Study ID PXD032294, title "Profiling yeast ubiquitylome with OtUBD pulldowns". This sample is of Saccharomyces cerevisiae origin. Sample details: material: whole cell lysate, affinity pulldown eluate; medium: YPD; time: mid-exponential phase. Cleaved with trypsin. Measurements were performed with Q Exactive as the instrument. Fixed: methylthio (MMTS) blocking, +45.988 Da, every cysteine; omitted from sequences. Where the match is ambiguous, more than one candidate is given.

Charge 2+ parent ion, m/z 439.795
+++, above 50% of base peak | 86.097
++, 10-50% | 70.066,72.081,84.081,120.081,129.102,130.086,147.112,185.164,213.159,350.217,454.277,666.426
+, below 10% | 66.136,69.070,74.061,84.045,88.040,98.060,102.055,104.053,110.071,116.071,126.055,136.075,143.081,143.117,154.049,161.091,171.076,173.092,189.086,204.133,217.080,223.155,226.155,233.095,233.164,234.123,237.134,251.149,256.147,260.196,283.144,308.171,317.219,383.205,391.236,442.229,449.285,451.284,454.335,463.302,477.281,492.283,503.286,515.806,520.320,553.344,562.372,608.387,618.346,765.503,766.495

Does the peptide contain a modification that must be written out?
No.

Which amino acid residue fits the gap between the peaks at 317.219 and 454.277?
For a gap of 137.058, the match is histidine (H), with residue mass 137.059.

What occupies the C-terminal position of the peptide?
That is lysine (K).

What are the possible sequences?
IVLVHLGK
Assignment confidence: 0.99

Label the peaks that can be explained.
{"147.112": "y1", "204.133": "y2", "317.219": "y3", "454.277": "y4", "553.344": "y5", "666.426": "y6", "765.503": "y7", "213.159": "b2", "562.372": "b5", "129.102": "y1-H2O", "130.086": "y1-NH3", "185.164": "a2", "223.155": "int. HL-CO", "237.134": "int. VH", "251.149": "int. HL", "308.171": "int. HLG", "350.217": "int. LVH", "449.285": "int. VLVH", "463.302": "int. LVHL", "72.081": "immonium V", "84.081": "immonium K-NH3", "86.097": "immonium L/I", "110.071": "immonium H"}